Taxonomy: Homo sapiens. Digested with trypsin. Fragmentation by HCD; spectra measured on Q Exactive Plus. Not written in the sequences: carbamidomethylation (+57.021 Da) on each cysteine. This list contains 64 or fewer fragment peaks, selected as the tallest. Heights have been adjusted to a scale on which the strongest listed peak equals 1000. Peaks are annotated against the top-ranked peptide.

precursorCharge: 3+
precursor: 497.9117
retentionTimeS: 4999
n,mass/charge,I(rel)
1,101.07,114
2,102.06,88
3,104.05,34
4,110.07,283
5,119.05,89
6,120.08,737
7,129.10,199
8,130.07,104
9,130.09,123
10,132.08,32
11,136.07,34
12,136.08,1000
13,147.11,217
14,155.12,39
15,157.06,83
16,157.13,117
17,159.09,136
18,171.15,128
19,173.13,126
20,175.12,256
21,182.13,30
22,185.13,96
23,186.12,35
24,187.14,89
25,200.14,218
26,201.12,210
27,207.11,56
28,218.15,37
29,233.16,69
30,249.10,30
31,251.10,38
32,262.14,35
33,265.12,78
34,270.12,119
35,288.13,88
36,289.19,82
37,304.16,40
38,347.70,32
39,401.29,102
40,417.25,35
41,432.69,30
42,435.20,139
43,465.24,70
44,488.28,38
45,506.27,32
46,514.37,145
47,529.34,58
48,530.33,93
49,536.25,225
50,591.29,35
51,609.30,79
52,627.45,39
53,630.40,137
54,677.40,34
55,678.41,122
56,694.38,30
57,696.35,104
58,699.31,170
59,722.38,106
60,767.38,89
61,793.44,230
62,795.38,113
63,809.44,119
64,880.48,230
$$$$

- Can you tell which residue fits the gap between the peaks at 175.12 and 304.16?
  The two peaks differ by 129.04; this matches glutamate (E), residue mass 129.04.

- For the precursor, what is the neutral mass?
  Applying (m/z − 1.00728) × 3 yields 1490.713 Da.

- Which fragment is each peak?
  102.06: imm. E | 104.05: imm. M | 110.07: imm. H | 136.08: imm. Y | 175.12: y1 | 201.12: a2 | 304.16: y2 | 435.20: y3 | 465.24: b4 | 536.25: y4 | 591.29: b6-H2O | 609.30: b6 | 699.31: y5 | 722.38: b7

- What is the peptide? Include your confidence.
  DIVHSGLAYTMER
Posterior probability: 99%